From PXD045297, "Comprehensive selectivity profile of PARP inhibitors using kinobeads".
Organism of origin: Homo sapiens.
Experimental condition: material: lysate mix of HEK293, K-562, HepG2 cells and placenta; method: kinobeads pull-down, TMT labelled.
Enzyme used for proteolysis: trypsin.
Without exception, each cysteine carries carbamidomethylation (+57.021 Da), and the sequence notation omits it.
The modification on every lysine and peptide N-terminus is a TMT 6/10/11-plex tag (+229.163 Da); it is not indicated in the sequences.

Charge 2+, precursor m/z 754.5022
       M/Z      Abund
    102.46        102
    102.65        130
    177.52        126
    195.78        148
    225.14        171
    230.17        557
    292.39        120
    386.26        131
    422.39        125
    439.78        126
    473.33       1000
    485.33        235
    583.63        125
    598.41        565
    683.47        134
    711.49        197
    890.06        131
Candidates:
#1 GVVLLNPIPK, 99%
Calculated mass: 1506.9903 Da | Matched intensity: 68% | Backbone bonds with an ion: 6 of 9 | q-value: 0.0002 | Protein: Tyrosine-protein kinase Fer (FER, P16591) | Location: 543-552 | Protein's organism: Homo sapiens | Measured neutral mass: 1506.990 Da | Order not shown by the fragments: G1-V2, P7-I8, P9-K10
Annotated peaks:
* 230.17 = intact tag
* 386.26 = b2
* 473.33 = y2
* 485.33 = b3
* 598.41 = b4
* 683.47 = y4
* 711.49 = b5